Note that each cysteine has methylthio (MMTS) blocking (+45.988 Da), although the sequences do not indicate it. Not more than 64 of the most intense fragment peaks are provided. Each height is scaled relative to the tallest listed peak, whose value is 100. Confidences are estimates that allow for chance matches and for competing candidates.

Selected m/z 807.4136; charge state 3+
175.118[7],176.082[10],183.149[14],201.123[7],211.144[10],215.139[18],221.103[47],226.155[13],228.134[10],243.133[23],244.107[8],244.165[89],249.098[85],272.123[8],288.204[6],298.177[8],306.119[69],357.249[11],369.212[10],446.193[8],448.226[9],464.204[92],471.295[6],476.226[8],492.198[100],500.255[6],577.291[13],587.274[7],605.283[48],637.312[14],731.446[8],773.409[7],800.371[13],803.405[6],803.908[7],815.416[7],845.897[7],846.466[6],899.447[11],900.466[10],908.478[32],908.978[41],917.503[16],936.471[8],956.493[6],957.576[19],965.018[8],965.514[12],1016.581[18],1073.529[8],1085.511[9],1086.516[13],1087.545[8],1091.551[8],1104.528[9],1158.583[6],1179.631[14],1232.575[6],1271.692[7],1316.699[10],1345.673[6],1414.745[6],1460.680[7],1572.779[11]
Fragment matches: 492.198 [b4], 464.204 [a4], 244.165 [y2], 249.098 [b2], 306.119 [b3], 605.283 [b5], 221.103 [a2], 908.978 [y16 2+ isotope], 908.478 [y16 2+], 1016.581 [y9], 917.503 [y8], 637.312 [internal PISAMH], 183.149 [internal LP-CO], 1179.631 [y10], 226.155 [y2-H2O], 577.291 [a5], 1086.516 [b10-H2O], 965.514 [y17 2+ isotope], 357.249 [y3], 211.144 [internal LP], 369.212 [internal PISA], 1316.699 [y11], 228.134 [internal LN], 1104.528 [b10], 731.446 [y6], 965.018 [y17 2+], 244.107 [internal GW], 298.177 [internal PIS], 803.908 [y14 2+ isotope], 815.416 [b7], 587.274 [b5-H2O], 201.123 [internal IS], 500.255 [internal PISAM], 471.295 [y4], 846.466 [y7], 956.493 [y17-NH3 2+], 803.405 [y14 2+]
Sequences that fit: {"(-17.03)-QHGWLPISAMHYVADFLNLPK": 0.99}
Elemental formula: C115H166N28O28S
Calculated mass: 2419.2147 Da
Precursor error: +1.8 ppm
Share of listed intensity explained: 78%
Bond coverage: 14 of 20
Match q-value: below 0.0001
Measured neutral mass: 2419.219 Da

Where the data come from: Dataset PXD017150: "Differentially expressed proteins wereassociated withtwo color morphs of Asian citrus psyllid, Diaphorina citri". Sample origin: Diaphorina citri. The digestion used trypsin. Instrument of acquisition: Q Exactive.